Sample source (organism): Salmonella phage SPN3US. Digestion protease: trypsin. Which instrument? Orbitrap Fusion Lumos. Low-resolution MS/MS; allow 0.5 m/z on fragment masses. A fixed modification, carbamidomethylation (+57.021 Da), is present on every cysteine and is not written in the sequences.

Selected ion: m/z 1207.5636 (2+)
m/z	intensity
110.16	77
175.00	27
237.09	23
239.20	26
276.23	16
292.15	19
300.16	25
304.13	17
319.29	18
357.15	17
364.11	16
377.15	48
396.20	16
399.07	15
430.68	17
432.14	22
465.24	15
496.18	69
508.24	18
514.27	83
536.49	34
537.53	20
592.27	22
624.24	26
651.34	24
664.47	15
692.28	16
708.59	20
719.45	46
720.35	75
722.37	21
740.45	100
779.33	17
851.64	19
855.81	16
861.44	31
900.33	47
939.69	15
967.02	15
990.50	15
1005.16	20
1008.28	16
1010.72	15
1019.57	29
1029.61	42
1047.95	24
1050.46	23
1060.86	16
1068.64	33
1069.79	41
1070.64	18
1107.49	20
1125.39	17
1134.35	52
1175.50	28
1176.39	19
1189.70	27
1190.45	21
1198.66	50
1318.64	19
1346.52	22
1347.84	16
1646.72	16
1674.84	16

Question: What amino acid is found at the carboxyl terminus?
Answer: Residue: lysine (K).

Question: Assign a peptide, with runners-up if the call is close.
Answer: ENYQGIRPAPGYPACPEHTEK
How sure: 99%

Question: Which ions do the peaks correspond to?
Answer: 276.23 = y2; 377.15 = y3; 514.27 = y4; 740.45 = y6; 900.33 = y7; 1068.64 = y9; 855.81 = y15^2; 592.27 = b5; 861.44 = b7; 1029.61 = b9; 1346.52 = b12; 1674.84 = b15; 1019.57 = b18^2; 1050.46 = y9-H2O; 1318.64 = a12; 722.37 = y6-H2O or b13^2; 1134.35 = y20-H2O^2 or b20^2; 1198.66 = p-H2O^2; 110.16 = immonium H

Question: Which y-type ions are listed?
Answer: y2, y3, y4, y6, y7, y9 and y15.

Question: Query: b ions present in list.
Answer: b5, b7, b9, b12, b15 and b18.

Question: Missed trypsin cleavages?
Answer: It has none.

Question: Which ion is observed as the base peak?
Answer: At m/z 740.45 the ion is y6, which denotes the last 6 residues (PEHTEK), charge 1+.